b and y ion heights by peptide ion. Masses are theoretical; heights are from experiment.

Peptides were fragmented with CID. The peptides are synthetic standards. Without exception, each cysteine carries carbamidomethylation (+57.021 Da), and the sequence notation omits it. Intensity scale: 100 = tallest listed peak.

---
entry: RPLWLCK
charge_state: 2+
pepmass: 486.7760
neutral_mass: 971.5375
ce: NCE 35
peak_mz: [147.113, 254.161, 277.166, 307.143, 333.708, 360.199, 367.245, 408.725, 413.723, 420.228, 553.325, 606.307, 666.409, 719.391, 816.444, 826.439]
RelativeIntensity: [7, 14, 1, 40, 7, 1, 11, 1, 9, 18, 33, 12, 100, 12, 22, 58]
label: ["y1", "b2", "b4^2", "y2", "b5^2", "y5^2", "b3", "y6^2", "b6^2", "y3", "b4", "y4", "b5", "y5", "y6", "b6"]

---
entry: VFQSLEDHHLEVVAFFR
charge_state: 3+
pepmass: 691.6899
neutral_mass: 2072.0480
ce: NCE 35
peak_mz: [247.144, 320.184, 322.187, 375.203, 434.240, 462.235, 469.256, 478.727, 490.782, 540.293, 547.257, 559.311, 575.319, 627.841, 639.361, 668.320, 685.354, 704.361, 717.854, 738.430, 749.875, 767.388, 802.907, 806.418, 819.388, 849.934, 867.472, 876.441, 913.963, 949.975, 956.447, 980.556, 1093.506, 1117.615, 1254.674, 1335.633, 1498.744]
RelativeIntensity: [7, 1, 2, 4, 1, 3, 5, 1, 3, 15, 10, 14, 4, 18, 20, 31, 1, 8, 18, 17, 23, 7, 5, 24, 10, 100, 15, 2, 54, 4, 2, 7, 4, 2, 3, 1, 1]
label: ["b2", "y5^2", "y2", "b3", "y7^2", "b4", "y3", "b8^2", "y8^2", "y4", "b9^2", "y9^2", "b5", "y10^2", "y5", "b11^2", "y11^2", "b6", "b12^2", "y6", "y12^2", "b13^2", "b14^2", "y13^2", "b7", "y14^2", "y7", "b15^2", "y15^2", "b16^2", "b8", "y8", "b9", "y9", "y10", "b11", "y12"]

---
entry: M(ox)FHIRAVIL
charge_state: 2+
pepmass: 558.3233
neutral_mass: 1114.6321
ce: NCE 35
peak_mz: [245.186, 273.131, 286.200, 295.111, 344.254, 351.181, 386.700, 411.271, 415.292, 432.170, 436.234, 484.806, 492.776, 545.254, 571.393, 684.477, 701.355, 772.392, 821.536, 871.461, 968.604, 984.545]
RelativeIntensity: [9, 1, 1, 2, 1, 3, 25, 16, 1, 4, 85, 1, 100, 4, 8, 8, 2, 3, 7, 25, 1, 3]
label: ["y2", "b4^2", "y5^2", "b2", "y3", "b5^2", "b6^2", "y7^2", "y4", "b3", "b7^2", "y8^2", "b8^2", "b4", "y5", "y6", "b5", "b6", "y7", "b7", "y8", "b8"]

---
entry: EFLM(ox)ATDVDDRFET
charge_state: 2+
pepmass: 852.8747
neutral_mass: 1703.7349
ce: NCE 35
peak_mz: [249.108, 277.118, 390.202, 396.177, 441.204, 498.717, 537.238, 549.241, 552.278, 584.759, 608.275, 655.290, 658.277, 667.305, 709.323, 714.819, 728.824, 782.332, 788.353, 793.346, 824.349, 881.400, 923.418, 996.427, 1038.445, 1097.475, 1153.472, 1168.512, 1309.573, 1315.547, 1428.631, 1456.641, 1585.684]
RelativeIntensity: [1, 4, 2, 2, 1, 1, 5, 1, 8, 1, 5, 12, 5, 13, 6, 21, 10, 40, 7, 100, 6, 16, 14, 33, 5, 29, 4, 30, 10, 12, 2, 9, 1]
label: ["y2", "b2", "b3", "y3", "y7^2", "y8^2", "b4", "y9^2", "y4", "y10^2", "b5", "b11^2", "y11^2", "y5", "b6", "y12^2", "b12^2", "y6", "y13^2", "b13^2", "b7", "y7", "b8", "y8", "b9", "y9", "b10", "y10", "b11", "y11", "y12", "b12", "b13"]

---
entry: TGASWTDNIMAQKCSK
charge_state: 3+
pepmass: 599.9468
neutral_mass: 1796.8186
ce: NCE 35
peak_mz: [197.591, 230.114, 234.145, 261.639, 317.146, 361.187, 394.175, 426.707, 483.249, 503.225, 522.270, 540.270, 597.784, 648.308, 650.329, 702.832, 719.299, 721.366, 741.347, 784.863, 820.382, 826.364, 833.342, 848.893, 852.407, 946.427, 965.491, 1077.467, 1079.534, 1148.504, 1194.561, 1276.563]
RelativeIntensity: [1, 9, 1, 1, 4, 4, 3, 3, 1, 5, 2, 9, 1, 47, 1, 1, 1, 3, 92, 100, 76, 2, 1, 27, 4, 1, 1, 1, 1, 1, 1, 1]
label: ["y3^2", "b3", "y2", "y4^2", "b4", "y6^2", "y3", "y7^2", "y8^2", "b5", "y4", "y9^2", "y10^2", "y11^2", "y5", "b13^2", "b7", "y6", "y12^2", "y13^2", "y14^2", "b15^2", "b8", "y15^2", "y7", "b9", "y8", "b10", "y9", "b11", "y10", "b12"]

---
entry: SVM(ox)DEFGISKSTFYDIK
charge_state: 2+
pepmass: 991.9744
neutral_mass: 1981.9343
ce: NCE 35
peak_mz: [334.143, 375.224, 449.170, 501.269, 538.287, 544.785, 578.213, 599.276, 601.327, 685.356, 703.372, 723.334, 725.281, 767.893, 782.303, 786.403, 804.866, 825.406, 873.435, 895.387, 918.922, 948.458, 982.419, 1001.530, 1088.562, 1110.514, 1197.546, 1201.646, 1258.668, 1298.593, 1405.736, 1445.662, 1534.779, 1608.725, 1649.806, 1723.752, 1836.836]
RelativeIntensity: [1, 18, 9, 5, 19, 5, 14, 7, 6, 18, 14, 9, 20, 12, 22, 25, 11, 10, 50, 27, 18, 45, 17, 14, 100, 10, 13, 28, 55, 8, 28, 12, 6, 5, 4, 25, 2]
label: ["b3", "y3", "b4", "y8^2", "y4", "y9^2", "b5", "b11^2", "y10^2", "y5", "y12^2", "b13^2", "b6", "y13^2", "b7", "y6", "b14^2", "y14^2", "y7", "b8", "b16^2", "y16^2", "b9", "y8", "y9", "b10", "b11", "y10", "y11", "b12", "y12", "b13", "y13", "b14", "y14", "b15", "b16"]

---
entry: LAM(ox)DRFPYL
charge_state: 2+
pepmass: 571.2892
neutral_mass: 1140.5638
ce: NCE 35
peak_mz: [185.128, 295.165, 302.150, 332.164, 348.197, 375.684, 392.218, 424.210, 447.191, 479.229, 505.742, 514.747, 539.286, 603.292, 695.388, 750.360, 810.414, 847.413, 957.450, 1010.476, 1028.487]
RelativeIntensity: [2, 4, 1, 2, 1, 2, 31, 24, 5, 19, 100, 15, 27, 10, 4, 40, 12, 3, 14, 9, 3]
label: ["b2", "y2", "b5^2", "b3", "y5^2", "b6^2", "y3", "b7^2", "b4", "y7^2", "b8^2", "y8^2", "y4", "b5", "y5", "b6", "y6", "b7", "y7", "b8", "y8"]

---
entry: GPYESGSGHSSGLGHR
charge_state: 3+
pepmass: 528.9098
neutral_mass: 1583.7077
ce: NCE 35
peak_mz: [155.081, 175.119, 185.103, 270.156, 312.178, 313.672, 318.145, 357.188, 369.199, 425.718, 436.680, 447.187, 454.228, 480.196, 482.283, 497.744, 526.255, 534.219, 539.305, 552.223, 569.771, 591.241, 608.765, 626.337, 634.292, 637.276, 678.273, 705.805, 713.369, 715.824, 735.294, 764.350, 850.428, 872.353, 907.449, 959.385, 994.481, 1046.417, 1051.503, 1103.439, 1138.535, 1216.523, 1273.544]
RelativeIntensity: [2, 2, 1, 1, 1, 1, 10, 2, 6, 4, 9, 12, 4, 4, 2, 7, 1, 1, 5, 3, 56, 2, 3, 11, 73, 1, 1, 3, 10, 100, 1, 1, 1, 1, 1, 1, 1, 1, 1, 1, 1, 1, 1]
label: ["b2", "y1", "y3^2", "y5^2", "y2", "y6^2", "b3", "y7^2", "y3", "y8^2", "b9^2", "b4", "y9^2", "b10^2", "y4", "y10^2", "y11^2", "b5", "y5", "b12^2", "y12^2", "b6", "b13^2", "y6", "y13^2", "b14^2", "b7", "b15^2", "y7", "y14^2", "b8", "y15^2", "y8", "b9", "y9", "b10", "y10", "b11", "y11", "b12", "y12", "b13", "b14"]

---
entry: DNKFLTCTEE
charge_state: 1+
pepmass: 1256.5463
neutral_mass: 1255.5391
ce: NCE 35
peak_mz: [358.172, 378.151, 505.241, 538.181, 618.325, 639.229, 719.372, 752.313, 879.403, 899.382, 980.451, 1027.476, 1109.493, 1141.519]
RelativeIntensity: [1, 1, 6, 3, 17, 5, 14, 11, 14, 15, 14, 19, 40, 100]
label: ["b3", "y3", "b4", "y4", "b5", "y5", "b6", "y6", "b7", "y7", "b8", "y8", "b9", "y9"]

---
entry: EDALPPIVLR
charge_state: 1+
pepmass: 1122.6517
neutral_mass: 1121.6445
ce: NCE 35
peak_mz: [387.271, 429.198, 500.355, 526.251, 597.408, 623.304, 694.461, 736.388, 807.545, 835.456, 878.582, 948.540, 993.609]
RelativeIntensity: [1, 1, 1, 1, 1, 1, 9, 1, 4, 1, 100, 1, 9]
label: ["y3", "b4", "y4", "b5", "y5", "b6", "y6", "b7", "y7", "b8", "y8", "b9", "y9"]

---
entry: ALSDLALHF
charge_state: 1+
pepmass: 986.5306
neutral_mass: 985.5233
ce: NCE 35
peak_mz: [303.145, 387.187, 416.229, 487.266, 500.271, 571.309, 600.350, 684.393, 715.377, 802.409, 821.452, 915.493]
RelativeIntensity: [12, 2, 8, 4, 5, 15, 9, 12, 2, 8, 100, 1]
label: ["y2", "b4", "y3", "y4", "b5", "b6", "y5", "b7", "y6", "y7", "b8", "y8"]

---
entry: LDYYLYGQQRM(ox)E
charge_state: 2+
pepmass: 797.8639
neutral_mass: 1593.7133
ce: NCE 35
peak_mz: [295.096, 392.182, 451.197, 464.203, 520.745, 555.245, 579.255, 602.277, 650.820, 668.329, 683.808, 707.314, 724.337, 741.322, 764.336, 831.392, 888.414, 927.399, 1016.472, 1040.483, 1144.531, 1203.546, 1300.632, 1366.610, 1447.667, 1481.637]
RelativeIntensity: [7, 11, 19, 1, 2, 26, 32, 4, 13, 37, 23, 20, 23, 2, 100, 45, 7, 87, 19, 36, 16, 12, 15, 1, 1, 1]
label: ["y2", "b3", "y3", "y7^2", "y8^2", "b4", "y4", "y9^2", "b10^2", "b5", "y10^2", "y5", "b11^2", "y11^2", "y6", "b6", "b7", "y7", "b8", "y8", "b9", "y9", "b10", "y10", "b11", "y11"]

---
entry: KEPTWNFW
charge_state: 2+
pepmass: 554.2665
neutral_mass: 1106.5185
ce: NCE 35
peak_mz: [205.097, 258.145, 352.166, 355.198, 378.687, 452.222, 456.245, 466.208, 642.325, 652.288, 753.336, 756.367, 850.388, 903.436, 979.431]
RelativeIntensity: [30, 8, 22, 2, 1, 13, 12, 14, 27, 9, 3, 25, 50, 100, 1]
label: ["y1", "b2", "y2", "b3", "b6^2", "b7^2", "b4", "y3", "b5", "y4", "y5", "b6", "y6", "b7", "y7"]

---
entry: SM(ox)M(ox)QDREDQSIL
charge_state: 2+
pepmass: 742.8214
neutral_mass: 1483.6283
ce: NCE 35
peak_mz: [235.075, 245.186, 332.218, 382.110, 391.152, 455.673, 460.277, 488.241, 510.169, 513.187, 552.270, 575.304, 577.216, 625.196, 677.274, 699.305, 704.346, 781.297, 860.447, 910.339, 975.474, 1025.366, 1103.533, 1153.425, 1240.457, 1250.568, 1353.541]
RelativeIntensity: [1, 3, 2, 1, 1, 1, 3, 1, 2, 3, 1, 1, 25, 5, 100, 1, 1, 6, 3, 8, 2, 15, 1, 23, 12, 4, 1]
label: ["b2", "y2", "y3", "b3", "b6^2", "b7^2", "y4", "y8^2", "b4", "b8^2", "y9^2", "y5", "b9^2", "b5", "b11^2", "y11^2", "y6", "b6", "y7", "b7", "y8", "b8", "y9", "b9", "b10", "y10", "b11"]